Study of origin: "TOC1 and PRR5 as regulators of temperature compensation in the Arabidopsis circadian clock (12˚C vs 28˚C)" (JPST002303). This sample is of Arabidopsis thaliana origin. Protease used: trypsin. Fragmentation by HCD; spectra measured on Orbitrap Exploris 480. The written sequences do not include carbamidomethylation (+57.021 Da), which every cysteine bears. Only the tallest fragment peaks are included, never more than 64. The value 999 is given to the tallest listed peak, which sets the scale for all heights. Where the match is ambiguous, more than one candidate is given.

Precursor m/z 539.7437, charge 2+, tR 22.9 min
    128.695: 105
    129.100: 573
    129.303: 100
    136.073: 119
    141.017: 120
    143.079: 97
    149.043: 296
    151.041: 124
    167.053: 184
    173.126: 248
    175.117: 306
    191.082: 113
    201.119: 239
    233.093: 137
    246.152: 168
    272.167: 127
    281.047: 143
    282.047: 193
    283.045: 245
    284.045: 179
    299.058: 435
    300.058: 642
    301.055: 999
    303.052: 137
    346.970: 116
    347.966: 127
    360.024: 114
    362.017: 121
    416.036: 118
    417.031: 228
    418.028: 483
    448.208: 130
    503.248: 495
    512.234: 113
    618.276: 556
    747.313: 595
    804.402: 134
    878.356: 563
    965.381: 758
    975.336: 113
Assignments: 175.117 [y(1)+ +R] | 503.248 [y(4)+ +AQE] | 618.276 [y(5)+ +D] | 747.313 [y(6)+ +E] | 878.356 [y(7)+ +M] | 965.381 [y(8)+ +S] | 201.119 [b(2)+ +LS] | 173.126 [a(2)+]
Proposed peptide: LSMEDAQER - very strong, 99%
Molecular formula: C42H71N13O18S
Mass error: -3.0 ppm
Cleavages seen: 6 of 8
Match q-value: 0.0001
Measured neutral mass: 1077.473 Da
Order not shown by the fragments: A6-E8